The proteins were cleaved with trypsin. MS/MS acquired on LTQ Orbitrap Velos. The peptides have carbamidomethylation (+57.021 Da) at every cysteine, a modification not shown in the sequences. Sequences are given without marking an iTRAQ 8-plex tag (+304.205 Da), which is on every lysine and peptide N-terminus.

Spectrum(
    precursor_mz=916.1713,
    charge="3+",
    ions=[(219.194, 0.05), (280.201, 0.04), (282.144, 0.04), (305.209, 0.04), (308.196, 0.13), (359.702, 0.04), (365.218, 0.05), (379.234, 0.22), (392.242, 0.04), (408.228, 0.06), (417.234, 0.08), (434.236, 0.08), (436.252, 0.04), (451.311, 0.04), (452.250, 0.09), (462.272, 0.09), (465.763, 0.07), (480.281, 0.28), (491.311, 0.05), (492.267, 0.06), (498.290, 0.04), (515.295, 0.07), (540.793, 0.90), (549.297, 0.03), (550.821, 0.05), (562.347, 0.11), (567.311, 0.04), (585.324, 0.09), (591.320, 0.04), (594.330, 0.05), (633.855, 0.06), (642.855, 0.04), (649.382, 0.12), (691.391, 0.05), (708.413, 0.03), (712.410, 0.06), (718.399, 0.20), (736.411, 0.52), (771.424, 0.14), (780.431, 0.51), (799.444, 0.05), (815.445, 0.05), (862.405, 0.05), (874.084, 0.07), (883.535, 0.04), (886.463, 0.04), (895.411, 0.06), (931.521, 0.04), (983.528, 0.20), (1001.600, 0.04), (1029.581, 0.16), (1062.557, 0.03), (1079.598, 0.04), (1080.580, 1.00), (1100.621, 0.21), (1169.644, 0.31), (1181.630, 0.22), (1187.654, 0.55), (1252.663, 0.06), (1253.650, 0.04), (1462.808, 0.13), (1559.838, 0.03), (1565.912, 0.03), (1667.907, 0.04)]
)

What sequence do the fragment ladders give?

The precursor, m/z 916.1713 with charge state 3+, has neutral mass 2745.492 Da.

y-ion series, C-terminus onward, starting at 19.018 (water plus a proton):
y1 451.311: +432.293 = K(+304.21)
y(n) 712.410: +261.099 = possibly F + N
y(n) 799.444: +87.034 = S
y(n) 983.528: +184.084 = possibly P + S
y(n) 1080.580: +97.052 = P
y(n) 1181.630: +101.050 = T
y(n) 1252.663: +71.033 = A
y(n) 1462.808: +210.145 = possibly L/I + P
Gap from the last y ion to MH+: 1283.69 = an unresolved gap

b series read N-terminus first; origin at a proton (1.007):
b1 392.242: +391.235 = S with the terminal +304.21
b2 491.311: +99.069 = V
b3 562.347: +71.036 = A
b4 649.382: +87.035 = S
b5 736.411: +87.029 = S
b(n) 1029.581: +293.170 = possibly H + R
b(n) 1100.621: +71.040 = A
b(n) 1187.654: +87.033 = S

The complement of y 1462.808 lies 97.04 from b 1187.654: P

Reading, N- to C-terminus: SVASS[gap 293.170]ASP[gap 210.145]ATP[gap 184.084]S[gap 261.099]K (unresolved stretches are given as masses).

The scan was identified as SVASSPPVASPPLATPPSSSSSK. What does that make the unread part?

PPV accounts for the 293.170 gap (calc. 293.174).
PL accounts for the 210.145 gap (calc. 210.137).
PS accounts for the 184.084 gap (calc. 184.085).
SSS accounts for the 261.099 gap (calc. 261.096).
Peptide mass: 2745.501 Da (calculated).

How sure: 99%
Fragment annotation:
451.311 → y1
712.410 → y4
799.444 → y5
983.528 → y7
492.267 → y7++
1080.580 → y8
540.793 → y8++
1181.630 → y9
591.320 → y9++
1252.663 → y10
1462.808 → y12
1559.838 → y13
780.431 → y13++
392.242 → b1
491.311 → b2
562.347 → b3
649.382 → b4
736.411 → b5
1029.581 → b8
1100.621 → b9
1187.654 → b10
1062.557 → y8-H2O
771.424 → y13-H2O++
718.399 → b5-H2O
815.445 → b6-H2O
1169.644 → b10-H2O
708.413 → a5
282.144 → int. SPP
308.196 → int. PPL
365.218 → int. PPVA
379.234 → int. PPLA
452.250 → int. PPVAS
480.281 → int. PPLAT
549.297 → int. PPVASP
305.209 → tag ion